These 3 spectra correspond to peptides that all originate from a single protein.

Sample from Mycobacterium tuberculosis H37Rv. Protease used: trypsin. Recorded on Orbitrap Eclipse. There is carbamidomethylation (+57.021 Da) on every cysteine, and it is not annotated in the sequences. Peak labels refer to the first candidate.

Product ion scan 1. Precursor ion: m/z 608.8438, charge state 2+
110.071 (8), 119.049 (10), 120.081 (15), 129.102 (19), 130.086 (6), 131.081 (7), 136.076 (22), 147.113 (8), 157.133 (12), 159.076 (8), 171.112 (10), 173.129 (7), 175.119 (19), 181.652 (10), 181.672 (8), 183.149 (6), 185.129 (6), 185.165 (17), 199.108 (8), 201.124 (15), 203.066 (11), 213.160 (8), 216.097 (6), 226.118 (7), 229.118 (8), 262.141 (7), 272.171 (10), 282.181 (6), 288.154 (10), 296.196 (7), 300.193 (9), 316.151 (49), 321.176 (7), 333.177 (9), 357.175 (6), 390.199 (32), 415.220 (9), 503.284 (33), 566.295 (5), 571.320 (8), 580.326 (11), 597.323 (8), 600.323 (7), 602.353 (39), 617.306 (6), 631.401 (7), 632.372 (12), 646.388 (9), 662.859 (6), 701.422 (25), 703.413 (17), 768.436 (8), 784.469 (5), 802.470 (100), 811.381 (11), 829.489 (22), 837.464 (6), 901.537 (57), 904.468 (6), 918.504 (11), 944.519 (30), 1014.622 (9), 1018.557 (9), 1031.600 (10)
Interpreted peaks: y1-H2O at 129.10; y1-NH3 at 130.09; y1 at 147.11; internal-IG at 171.11; internal-VT-CO at 173.13; internal-IV-CO at 185.17; internal-VT at 201.12; b2 at 203.07; internal-IV at 213.16; internal-DI at 229.12; y2 at 262.14; internal-VTV-H2O at 282.18; a3 at 288.15; internal-VTV at 300.19; b3 at 316.15; y3 at 333.18; internal-IGAD at 357.18; y4 at 390.20; b4 at 415.22; y5 at 503.28; b6-H2O at 597.32; y6 at 602.35; y7 at 701.42; y8 at 802.47; y9 at 901.54; y10 at 1014.62
Candidates: {"SDIVTVVIGADK": 0.99}

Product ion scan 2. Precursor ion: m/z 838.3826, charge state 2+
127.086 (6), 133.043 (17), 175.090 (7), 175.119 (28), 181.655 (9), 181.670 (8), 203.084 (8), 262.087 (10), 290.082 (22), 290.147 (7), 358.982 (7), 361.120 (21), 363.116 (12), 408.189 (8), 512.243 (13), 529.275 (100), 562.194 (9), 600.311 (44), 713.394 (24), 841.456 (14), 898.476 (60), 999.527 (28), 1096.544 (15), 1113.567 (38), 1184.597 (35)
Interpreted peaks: Imm-C(cam) at 133.04; a2 at 175.09; y1 at 175.12; b2 at 203.08; internal-CE-CO at 262.09; internal-CE at 290.08; y2 at 290.15; internal-CEA at 361.12; b3 at 363.12; y5-NH3 at 512.24; y5 at 529.28; y6 at 600.31; y7 at 713.39; y8 at 841.46; y9 at 898.48; y10 at 999.53; y11-NH3 at 1096.54; y11 at 1113.57; y12 at 1184.60
Candidates: {"AMCEANTGQLAPAADR": 0.99}

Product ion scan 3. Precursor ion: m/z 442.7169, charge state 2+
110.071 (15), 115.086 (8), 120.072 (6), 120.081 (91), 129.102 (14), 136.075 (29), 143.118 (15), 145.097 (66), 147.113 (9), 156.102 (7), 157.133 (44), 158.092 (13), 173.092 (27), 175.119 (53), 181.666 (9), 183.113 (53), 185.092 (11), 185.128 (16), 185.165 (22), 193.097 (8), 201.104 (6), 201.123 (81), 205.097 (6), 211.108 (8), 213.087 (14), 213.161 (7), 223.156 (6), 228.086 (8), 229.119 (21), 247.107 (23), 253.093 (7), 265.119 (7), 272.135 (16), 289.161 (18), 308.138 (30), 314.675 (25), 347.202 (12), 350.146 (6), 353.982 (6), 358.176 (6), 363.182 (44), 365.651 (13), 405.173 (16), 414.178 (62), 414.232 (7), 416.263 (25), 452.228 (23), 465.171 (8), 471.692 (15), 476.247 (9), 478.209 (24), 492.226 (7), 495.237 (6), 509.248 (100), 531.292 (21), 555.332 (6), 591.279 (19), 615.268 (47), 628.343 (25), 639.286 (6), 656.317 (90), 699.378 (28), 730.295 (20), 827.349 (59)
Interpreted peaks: Imm-F at 120.08; Imm-Y at 136.08; y1-NH3 at 158.09; y1 at 175.12; a2 at 201.12; b2-H2O at 211.11; b2 at 229.12; y2-NH3 at 272.14; y2 at 289.16; b3-H2O at 358.18; y3 at 452.23; y4-NH3 at 492.23; y4 at 509.25; y5-NH3 at 639.29; y5 at 656.32
Candidates: {"EVFGYNR": 0.99}
Looks chimeric with: TAVLDPDHDGMR/3 at m/z 442.88, with b2 at 173.09; y3 at 363.18; y4 at 478.21; y5 at 615.27; y6 at 730.30; y7 at 827.35

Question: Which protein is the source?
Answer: Prephenate dehydrogenase (tyrA, O69721).

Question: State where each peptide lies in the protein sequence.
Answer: EVFGYNR (32-38), AMCEANTGQLAPAADR (233-248), SDIVTVVIGADK (286-297).

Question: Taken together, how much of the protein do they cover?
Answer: Coverage: 35 of 323 residues, 11%.